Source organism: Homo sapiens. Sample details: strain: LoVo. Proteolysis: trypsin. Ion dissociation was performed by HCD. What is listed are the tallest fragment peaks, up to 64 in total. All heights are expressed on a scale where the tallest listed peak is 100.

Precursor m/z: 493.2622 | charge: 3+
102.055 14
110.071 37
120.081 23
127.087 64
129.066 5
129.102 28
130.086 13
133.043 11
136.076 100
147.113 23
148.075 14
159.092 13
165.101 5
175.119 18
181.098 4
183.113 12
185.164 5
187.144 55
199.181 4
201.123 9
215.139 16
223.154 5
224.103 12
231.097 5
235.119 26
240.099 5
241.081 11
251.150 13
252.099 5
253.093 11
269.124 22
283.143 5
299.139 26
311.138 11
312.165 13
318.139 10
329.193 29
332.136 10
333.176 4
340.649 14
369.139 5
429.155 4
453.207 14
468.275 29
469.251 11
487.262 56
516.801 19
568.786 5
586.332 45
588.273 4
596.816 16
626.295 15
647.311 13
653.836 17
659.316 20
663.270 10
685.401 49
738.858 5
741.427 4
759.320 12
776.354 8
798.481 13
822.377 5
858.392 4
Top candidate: [+43.0058]-KNC[+57.0215]PHIVVGTPGR
How sure: high
Alternatives: none
PTMs: carbamylation on the N-terminus and carbamidomethylation on C3; Molecular formula: C62H104N22O18S; Calculated mass: 1476.7620 Da; Intensity explained: 40%; Protein match: Spliceosome RNA helicase DDX39B (DDX39B, Q13838); Position in protein: 163-175; Species: Homo sapiens; Measured neutral mass: 1476.765 Da
Peak identities: {"imm H": 110.07, "imm C(cam)": 133.04, "y3(2+)": 165.10, "y1": 175.12, "b2-17": 269.12, "y3-17": 312.17, "y3": 329.19, "b5-17(2+)": 332.14, "b5(2+)": 340.65, "b3-17": 429.16, "y9(2+)": 468.28, "y5-18": 469.25, "y5": 487.26, "y10(2+)": 516.80, "y6": 586.33, "y11(2+)": 596.82, "y12(2+)": 653.84, "b5-17": 663.27, "y7": 685.40, "b6-17": 776.35, "y8": 798.48}